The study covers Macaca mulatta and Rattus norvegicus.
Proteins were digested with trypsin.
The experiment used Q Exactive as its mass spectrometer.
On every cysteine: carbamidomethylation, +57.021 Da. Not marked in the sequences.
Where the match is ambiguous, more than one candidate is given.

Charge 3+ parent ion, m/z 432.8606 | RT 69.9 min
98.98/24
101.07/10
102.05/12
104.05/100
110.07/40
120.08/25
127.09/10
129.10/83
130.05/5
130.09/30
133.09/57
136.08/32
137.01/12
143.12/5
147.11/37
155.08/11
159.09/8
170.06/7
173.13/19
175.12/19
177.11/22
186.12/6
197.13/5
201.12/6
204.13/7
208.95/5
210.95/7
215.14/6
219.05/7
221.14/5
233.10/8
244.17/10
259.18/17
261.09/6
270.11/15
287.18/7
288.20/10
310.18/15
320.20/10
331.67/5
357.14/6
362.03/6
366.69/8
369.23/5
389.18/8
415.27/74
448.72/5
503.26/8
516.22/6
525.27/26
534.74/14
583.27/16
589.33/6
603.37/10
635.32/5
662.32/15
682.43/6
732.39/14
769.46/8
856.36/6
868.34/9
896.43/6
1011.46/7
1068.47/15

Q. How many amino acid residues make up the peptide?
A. Residue count: 11.

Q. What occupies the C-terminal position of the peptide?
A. Residue: lysine (K).

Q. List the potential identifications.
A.
1. MPGDSFHSQYK (prob. 0.99)

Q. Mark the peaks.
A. immonium M (104.05), y1-H2O (129.10), immonium H (110.07), y1 (147.11), immonium Y (136.08), y1-NH3 (130.09), y4 (525.27), immonium F (120.08), y10++ (583.27), y5 (662.32), y2 (310.18), y9 (1068.47), int PGD (270.11), y9++ (534.74), immonium Q (101.07), y10+++ (389.18), y8 (1011.46), int PGDS (357.14), y7 (896.43), y5++ (331.67)